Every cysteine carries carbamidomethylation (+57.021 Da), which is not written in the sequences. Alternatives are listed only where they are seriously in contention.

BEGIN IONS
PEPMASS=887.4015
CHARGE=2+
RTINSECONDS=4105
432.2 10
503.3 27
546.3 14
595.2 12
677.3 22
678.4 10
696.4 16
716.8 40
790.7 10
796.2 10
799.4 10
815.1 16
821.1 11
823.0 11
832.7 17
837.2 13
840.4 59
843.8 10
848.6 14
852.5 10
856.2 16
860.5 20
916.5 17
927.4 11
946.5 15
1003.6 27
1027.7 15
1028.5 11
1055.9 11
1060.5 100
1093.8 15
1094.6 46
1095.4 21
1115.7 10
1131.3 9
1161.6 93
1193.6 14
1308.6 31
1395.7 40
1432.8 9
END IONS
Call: ASGYSFTGYYMNWVK (0.50); else ASGYSFTGYFM[Oxidation]NWVK (0.45)
Neutral mass: 1772.788 Da
Annotated peaks (best match):
m/z 432.2: y_3 +WVK
m/z 546.3: y_4 +N
m/z 677.3: y_5 +M
m/z 840.4: y_6 +Y
m/z 1003.6: y_7 +Y
m/z 1060.5: y_8 +G
m/z 1161.6: y_9 +T
m/z 1308.6: y_10 +F
m/z 1395.7: y_11 +S
m/z 799.4: y_13-H2O^2+
m/z 595.2: b_6-H2O
m/z 696.4: b_7-H2O
m/z 916.5: b_9-H2O
m/z 678.4: y_5 isotope

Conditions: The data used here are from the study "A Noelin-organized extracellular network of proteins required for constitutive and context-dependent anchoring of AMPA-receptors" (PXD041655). Species in the dataset: Mus musculus and Rattus norvegicus. Recorded for this sample: method: Orbitrap Elite, nanoLC-MS/MS, CID top-10, positive; genotype: Noelin-1 knockout; treatment: affinity purification with anti-Noelin-1 serum. The peptides come from proteins digested with trypsin. Fragmentation mode: CID. Low-resolution MS/MS; allow 0.5 m/z on fragment masses.